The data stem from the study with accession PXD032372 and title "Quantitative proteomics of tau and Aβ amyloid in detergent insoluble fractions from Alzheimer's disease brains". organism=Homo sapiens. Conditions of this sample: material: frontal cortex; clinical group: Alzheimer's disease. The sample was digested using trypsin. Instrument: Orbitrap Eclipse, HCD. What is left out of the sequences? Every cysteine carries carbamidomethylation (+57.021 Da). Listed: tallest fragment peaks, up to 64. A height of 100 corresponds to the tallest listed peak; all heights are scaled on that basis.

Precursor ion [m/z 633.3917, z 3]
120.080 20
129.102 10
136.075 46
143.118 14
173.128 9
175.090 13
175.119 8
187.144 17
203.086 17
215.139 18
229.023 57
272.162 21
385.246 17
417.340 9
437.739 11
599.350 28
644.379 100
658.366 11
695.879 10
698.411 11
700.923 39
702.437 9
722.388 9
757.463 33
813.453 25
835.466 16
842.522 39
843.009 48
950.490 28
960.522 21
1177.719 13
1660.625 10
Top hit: TLGLILPPPRPPLAVTSR
Confidence: high, 90%
Mass error: +1.0 ppm; Cleavages seen: 6 of 17; Protein's organism: Homo sapiens
Assigned peaks:
* 644.379 = y12²⁺
* 842.522 = y16²⁺
* 700.923 = y13²⁺
* 757.463 = y14²⁺
* 272.162 = b3
* 215.139 = b2
* 385.246 = b4
* 187.144 = a2
* 175.119 = y1